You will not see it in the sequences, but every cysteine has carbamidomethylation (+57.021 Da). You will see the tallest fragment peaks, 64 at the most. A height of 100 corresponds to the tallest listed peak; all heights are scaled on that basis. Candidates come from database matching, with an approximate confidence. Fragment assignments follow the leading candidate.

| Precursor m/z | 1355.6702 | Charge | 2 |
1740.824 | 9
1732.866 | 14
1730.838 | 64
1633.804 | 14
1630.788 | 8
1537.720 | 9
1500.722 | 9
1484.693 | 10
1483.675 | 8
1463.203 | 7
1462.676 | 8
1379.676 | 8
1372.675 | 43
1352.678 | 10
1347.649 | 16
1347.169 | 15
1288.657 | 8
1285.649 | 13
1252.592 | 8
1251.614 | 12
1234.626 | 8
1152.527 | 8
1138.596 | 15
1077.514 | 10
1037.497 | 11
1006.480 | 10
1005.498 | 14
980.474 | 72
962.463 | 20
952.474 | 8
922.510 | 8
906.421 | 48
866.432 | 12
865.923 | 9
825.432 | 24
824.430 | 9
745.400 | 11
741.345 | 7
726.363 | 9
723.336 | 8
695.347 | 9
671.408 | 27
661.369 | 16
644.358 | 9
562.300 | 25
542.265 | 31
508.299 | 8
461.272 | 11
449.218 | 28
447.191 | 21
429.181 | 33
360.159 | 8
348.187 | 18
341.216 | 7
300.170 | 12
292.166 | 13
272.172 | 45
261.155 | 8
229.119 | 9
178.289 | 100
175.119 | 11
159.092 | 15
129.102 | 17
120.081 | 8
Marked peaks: 120.081 (F immonium) | 129.102 (y1-H2O) | 229.119 (b2) | 292.166 (int PPP) | 360.159 (b3) | 429.181 (b4-H2O) | 447.191 (b4) | 542.265 (b5-H2O) | 723.336 (b6) | 865.923 (y16++) | 866.432 (y16++ 13C) | 906.421 (y8) | 952.474 (a8) | 962.463 (b8-H2O) | 980.474 (b8) | 1005.498 (y9) | 1077.514 (b9) | 1234.626 (y11-NH3) | 1251.614 (y11) | 1347.169 (prec-NH3++) | 1633.804 (y15) | 1730.838 (y16)
Best hit: DIMSIYKEPPPGMFVVPDTVDMTK
Conf.: fairly confident
Mods: none
Theoretical neutral mass: 2709.3104 Da
Explained intensity: 41%
Cleavages seen: 9 of 23

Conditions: Species of origin: Mus musculus. Experimental condition: material: chromatoid body from testis; genotype: Smg6 germ-cell conditional knockout (Ngn3-Cre); extract: DDX4 immunoprecipitation (chromatoid body isolation). The protein sample was treated with trypsin for digestion. Instrument = LTQ Orbitrap Elite; fragmentation = HCD.